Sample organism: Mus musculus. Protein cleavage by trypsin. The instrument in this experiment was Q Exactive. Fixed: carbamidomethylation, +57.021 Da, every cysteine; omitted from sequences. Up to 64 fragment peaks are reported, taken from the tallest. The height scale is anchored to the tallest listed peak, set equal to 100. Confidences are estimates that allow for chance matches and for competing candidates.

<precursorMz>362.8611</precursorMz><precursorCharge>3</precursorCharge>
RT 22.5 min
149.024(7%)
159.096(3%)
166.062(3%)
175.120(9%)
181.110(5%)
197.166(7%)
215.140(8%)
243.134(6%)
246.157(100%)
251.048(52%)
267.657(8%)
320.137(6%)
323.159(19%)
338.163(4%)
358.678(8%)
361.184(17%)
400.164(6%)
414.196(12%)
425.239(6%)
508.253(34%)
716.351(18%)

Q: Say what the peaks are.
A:
y1 +R	175.120
y2 +A	246.157
y3 +D	361.184
y4 +F	508.253
y5^2 +H	323.159
y6 +A	716.351
y6^2	358.678
y7-H2O^2	414.196
b4-NH3	425.239
int. IE-CO	215.140
int. IE	243.134
int. HFD	400.164

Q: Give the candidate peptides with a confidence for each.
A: KIEAHFDAR (near certain, 99%)

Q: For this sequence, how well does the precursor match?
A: Theory gives m/z 362.8612; the error is then -0.3 ppm.